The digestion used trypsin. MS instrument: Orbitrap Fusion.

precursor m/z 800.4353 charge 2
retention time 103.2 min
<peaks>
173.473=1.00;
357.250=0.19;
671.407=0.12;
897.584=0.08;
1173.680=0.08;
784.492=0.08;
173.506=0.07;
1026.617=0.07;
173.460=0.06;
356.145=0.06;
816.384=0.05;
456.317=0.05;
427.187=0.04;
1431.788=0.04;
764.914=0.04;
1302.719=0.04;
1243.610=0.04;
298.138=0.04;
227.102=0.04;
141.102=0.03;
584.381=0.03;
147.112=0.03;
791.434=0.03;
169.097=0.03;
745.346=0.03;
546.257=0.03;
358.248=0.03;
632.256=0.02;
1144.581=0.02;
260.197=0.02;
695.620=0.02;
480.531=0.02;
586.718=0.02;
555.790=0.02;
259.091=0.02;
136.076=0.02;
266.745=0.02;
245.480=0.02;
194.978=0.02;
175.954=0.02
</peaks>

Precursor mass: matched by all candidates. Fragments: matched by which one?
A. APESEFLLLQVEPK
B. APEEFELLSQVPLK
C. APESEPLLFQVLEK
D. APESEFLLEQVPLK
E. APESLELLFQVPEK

Option B: APEEFELLSQVPLK.

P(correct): 0.99
Ion assignments: a2 141.102; y1 147.112; b2 169.097; PE internal 227.102; EE internal 259.091; y2 260.197; b3 298.138; PEE internal 356.145; y3 357.250; b4 427.187; y4 456.317; y5 584.381; PEEFE internal 632.256; y6 671.407; y13 2+ 764.914; y7 784.492; precursor-H2O 2+ 791.434; b7 816.384; y8 897.584; y9 1026.617; y10 1173.680; b11 1243.610; y11 1302.719; y12 1431.788